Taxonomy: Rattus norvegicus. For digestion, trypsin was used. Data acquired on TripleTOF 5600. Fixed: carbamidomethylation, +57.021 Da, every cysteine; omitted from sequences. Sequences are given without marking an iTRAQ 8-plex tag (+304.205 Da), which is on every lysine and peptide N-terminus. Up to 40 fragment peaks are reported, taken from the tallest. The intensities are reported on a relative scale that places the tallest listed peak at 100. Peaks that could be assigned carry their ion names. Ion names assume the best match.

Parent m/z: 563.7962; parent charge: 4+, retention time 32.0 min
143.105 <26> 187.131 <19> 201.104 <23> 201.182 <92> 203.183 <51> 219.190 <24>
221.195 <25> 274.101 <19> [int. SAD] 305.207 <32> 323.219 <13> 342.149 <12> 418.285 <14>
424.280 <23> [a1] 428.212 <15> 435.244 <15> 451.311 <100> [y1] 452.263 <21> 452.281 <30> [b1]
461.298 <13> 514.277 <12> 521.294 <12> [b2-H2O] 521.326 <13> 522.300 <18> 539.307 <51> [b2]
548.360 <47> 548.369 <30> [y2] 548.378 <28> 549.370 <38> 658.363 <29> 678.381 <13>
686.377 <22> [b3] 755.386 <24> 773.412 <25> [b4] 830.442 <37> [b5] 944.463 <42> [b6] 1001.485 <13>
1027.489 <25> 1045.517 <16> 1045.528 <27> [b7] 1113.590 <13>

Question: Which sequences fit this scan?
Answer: FSFSGNTLVSSSADPK
How sure: 0.99
Competing matches: n/a

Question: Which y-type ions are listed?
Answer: y1 and y2.

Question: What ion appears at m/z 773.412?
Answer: What appears at m/z 773.412 is b4, namely the first 4 residues (FSFS), charge 1+.

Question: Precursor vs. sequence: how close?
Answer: The calculated m/z is 563.8059, so the error is -17.2 ppm.

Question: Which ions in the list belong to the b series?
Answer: b1, b2, b3, b4, b5, b6 and b7.